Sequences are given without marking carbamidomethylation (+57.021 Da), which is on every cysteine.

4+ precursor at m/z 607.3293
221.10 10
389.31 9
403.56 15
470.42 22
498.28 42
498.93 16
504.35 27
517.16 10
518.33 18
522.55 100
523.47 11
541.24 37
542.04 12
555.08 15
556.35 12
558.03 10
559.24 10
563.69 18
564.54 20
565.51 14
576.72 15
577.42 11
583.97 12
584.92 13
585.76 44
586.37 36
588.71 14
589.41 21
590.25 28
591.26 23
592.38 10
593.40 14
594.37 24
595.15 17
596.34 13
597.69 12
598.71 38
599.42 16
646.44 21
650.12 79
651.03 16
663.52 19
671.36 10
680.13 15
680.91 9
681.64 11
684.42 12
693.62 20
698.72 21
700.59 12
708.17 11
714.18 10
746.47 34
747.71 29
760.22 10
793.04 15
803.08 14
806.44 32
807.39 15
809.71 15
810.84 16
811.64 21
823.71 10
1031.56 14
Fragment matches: 389.31 is y3+ | 498.28 is b9++ or b14+++ | 518.33 is y4+ | 541.24 is b15+++ or b10++ | 593.40 is y10++ | 646.44 is y5+ | 650.12 is b12++ | 693.62 is b6-H2O+ | 698.72 is b13++ | 806.44 is y6+ | 807.39 is y6+ isotope | 1031.56 is y8+
Leading candidate: KLVKEIIAVSCGPPQCQETIR, 99%
Modified residues: only the fixed ones | Intensity explained: 25% | Protein: Electron transfer flavoprotein subunit beta (Etfb, Q68FU3) | Position in protein: 56-76 | Observed mass: 2425.288 Da | Stretches of unproven order: K1-C11, P14-Q15, T19-R21

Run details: Sample species: Rattus norvegicus. Sample conditions: material: neonatal rat cardiomyocytes, membrane protein fraction. Proteins were digested with trypsin. MS/MS acquired on Orbitrap Fusion Lumos. Fragments were measured at unit resolution, so match them within 0.5 m/z.